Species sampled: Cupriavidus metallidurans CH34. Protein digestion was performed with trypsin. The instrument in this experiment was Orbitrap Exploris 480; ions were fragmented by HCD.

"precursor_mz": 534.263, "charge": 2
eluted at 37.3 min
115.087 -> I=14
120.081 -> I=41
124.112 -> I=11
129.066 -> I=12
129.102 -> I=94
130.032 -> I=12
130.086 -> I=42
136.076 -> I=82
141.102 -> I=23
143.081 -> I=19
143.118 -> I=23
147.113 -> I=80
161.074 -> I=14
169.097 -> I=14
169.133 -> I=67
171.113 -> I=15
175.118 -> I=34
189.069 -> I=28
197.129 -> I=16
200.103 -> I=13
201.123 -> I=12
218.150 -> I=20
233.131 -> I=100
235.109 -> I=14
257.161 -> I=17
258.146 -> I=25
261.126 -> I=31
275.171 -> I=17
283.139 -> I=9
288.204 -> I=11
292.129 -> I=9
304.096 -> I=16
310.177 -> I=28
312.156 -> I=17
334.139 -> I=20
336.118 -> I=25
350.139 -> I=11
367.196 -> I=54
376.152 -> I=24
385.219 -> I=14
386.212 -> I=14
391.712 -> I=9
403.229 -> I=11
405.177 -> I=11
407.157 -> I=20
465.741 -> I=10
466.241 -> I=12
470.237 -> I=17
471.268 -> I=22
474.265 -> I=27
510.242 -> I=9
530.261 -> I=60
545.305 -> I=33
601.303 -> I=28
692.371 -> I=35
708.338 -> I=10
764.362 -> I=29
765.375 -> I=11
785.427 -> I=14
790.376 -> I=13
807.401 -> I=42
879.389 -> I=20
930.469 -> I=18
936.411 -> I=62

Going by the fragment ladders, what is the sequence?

The neutral mass of the precursor (m/z 534.263, 2+) is 1066.511 Da.

y ladder as read from the C-terminus, with water plus a proton (19.018) as the base:
y1 147.113: +128.095 = K
y2 275.171: +128.058 = Q
y3 403.229: +128.058 = Q
y4 474.265: +71.036 = A
y5 545.305: +71.040 = A
y6 692.371: +147.066 = F
y7 807.401: +115.030 = D
From the last y ion to the intact peptide (MH+): 260.12 = possibly L/I + M(+15.99), or P + Y

b series, N-terminal end first, starting from the mass of a proton (1.007):
b2 261.126: +260.119 = possibly L/I + M(+15.99), or P + Y
b3 376.152: +115.026 = D

The steps fix [260.119 Da]DFAAQQK, where a mass stands for residues that they leave open.

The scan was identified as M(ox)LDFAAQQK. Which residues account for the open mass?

260.119: M(ox)L, 260.119 by calculation
The peptide's calculated mass is 1066.512 Da.

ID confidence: 0.99
Matched peaks: 233.131: a2 | 129.102: y1-H2O | 147.113: y1 | 807.401: y7 | 130.086: y1-NH3 | 120.081: immonium F | 692.371: y6 | 545.305: y5 | 261.126: b2 | 474.265: y4 | 258.146: y2-NH3 | 376.152: b3 | 334.139: internal DFA | 275.171: y2 | 257.161: y2-H2O | 312.156: b3-CH4SO | 197.129: b2-CH4SO | 385.219: y3-H2O | 790.376: y7-NH3 | 405.177: internal DFAA | 403.229: y3
Likely co-fragmented peptide: MGDYAYGYK (2+), giving 189.069: b2 | 304.096: b3 | 310.177: y2 | 367.196: y3 | 530.261: y4 | 764.362: y6 | 879.389: y7 | 936.411: y8